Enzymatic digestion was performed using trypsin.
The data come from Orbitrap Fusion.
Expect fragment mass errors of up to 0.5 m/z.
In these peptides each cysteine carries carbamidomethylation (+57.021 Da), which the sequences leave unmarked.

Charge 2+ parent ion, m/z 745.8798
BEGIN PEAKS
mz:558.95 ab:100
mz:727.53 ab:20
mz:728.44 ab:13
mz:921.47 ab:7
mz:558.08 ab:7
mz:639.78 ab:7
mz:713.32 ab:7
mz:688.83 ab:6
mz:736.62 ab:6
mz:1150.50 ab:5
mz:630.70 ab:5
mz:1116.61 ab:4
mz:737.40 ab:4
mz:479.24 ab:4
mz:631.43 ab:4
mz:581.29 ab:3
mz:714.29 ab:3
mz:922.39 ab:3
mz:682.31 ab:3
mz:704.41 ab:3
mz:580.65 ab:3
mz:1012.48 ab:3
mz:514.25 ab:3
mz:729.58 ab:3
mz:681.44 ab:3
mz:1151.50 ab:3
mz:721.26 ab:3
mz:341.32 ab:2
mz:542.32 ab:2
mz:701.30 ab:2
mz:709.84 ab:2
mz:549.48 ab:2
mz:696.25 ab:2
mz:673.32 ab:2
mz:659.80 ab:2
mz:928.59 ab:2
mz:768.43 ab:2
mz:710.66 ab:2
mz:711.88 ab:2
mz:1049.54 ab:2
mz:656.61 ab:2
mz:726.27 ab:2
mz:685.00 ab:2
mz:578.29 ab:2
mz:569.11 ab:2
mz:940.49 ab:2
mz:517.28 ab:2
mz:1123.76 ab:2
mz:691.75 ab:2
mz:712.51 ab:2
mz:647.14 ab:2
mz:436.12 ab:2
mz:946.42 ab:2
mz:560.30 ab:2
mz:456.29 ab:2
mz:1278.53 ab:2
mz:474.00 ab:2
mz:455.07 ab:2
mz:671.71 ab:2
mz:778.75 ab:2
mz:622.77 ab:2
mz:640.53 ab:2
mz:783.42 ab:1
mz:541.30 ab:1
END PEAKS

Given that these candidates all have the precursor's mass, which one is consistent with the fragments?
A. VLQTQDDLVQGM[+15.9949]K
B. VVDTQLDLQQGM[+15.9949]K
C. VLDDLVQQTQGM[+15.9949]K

It's A: VLQTQDDLVQGM[+15.9949]K. Matches (b and y ions) = 12 for A, 5 for B and 7 for C.

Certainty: secure, 98%
Explained peaks:
479.24  y4
921.47  y8
1049.54  y9
1150.50  y10
639.78  y11(2+)
341.32  b3
1012.48  b9
673.32  y6-18
542.32  a5
922.39  y8 iso1
1151.50  y10 iso1